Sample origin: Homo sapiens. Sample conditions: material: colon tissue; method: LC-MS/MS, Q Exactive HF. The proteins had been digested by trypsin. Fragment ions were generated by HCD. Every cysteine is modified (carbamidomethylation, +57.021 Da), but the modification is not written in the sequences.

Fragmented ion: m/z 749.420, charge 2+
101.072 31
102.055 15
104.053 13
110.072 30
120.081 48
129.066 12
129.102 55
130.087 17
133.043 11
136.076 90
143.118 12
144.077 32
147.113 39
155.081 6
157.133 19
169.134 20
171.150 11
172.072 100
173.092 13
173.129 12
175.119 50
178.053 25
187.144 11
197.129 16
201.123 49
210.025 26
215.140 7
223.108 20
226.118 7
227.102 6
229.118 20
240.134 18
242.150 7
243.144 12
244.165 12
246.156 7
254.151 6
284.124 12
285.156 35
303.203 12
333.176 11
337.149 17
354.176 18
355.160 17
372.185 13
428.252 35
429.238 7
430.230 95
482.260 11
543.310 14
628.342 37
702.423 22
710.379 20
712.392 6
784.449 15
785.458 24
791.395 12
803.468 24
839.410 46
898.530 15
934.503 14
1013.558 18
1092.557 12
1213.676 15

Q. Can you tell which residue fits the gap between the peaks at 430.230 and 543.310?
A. The distance between the peaks is 113.080, which fits the residue mass of leucine or isoleucine (L/I), 113.084.

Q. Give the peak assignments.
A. 147.11 [y1 +K], 333.18 [y3 +GE], 430.23 [y4 +P], 543.31 [y5 +L], 785.46 [y7 +NK], 898.53 [y8 +I], 1013.56 [y9 +D], 1213.68 [y11 +SL], 172.07 [b1 +[Carbamyl]-Q], 285.16 [b2 +L], 372.19 [b3 +S], 129.10 [y1-H2O], 130.09 [y1-NH3], 354.18 [b3-H2O], 355.16 [b3-NH3], 144.08 [a1], 284.12 [int PGE], 101.07 [Imm-Q], 102.06 [Imm-E]

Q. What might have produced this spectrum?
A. [Carbamyl]-QLSLDINKLPGEK
Probability correct: 99%

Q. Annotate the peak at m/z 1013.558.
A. The identity of the m/z 1013.558 peak is y9: the last 9 residues (DINKLPGEK), charge 1+.

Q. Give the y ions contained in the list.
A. y1, y3, y4, y5, y7, y8, y9 and y11.

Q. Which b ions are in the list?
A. b1, b2 and b3.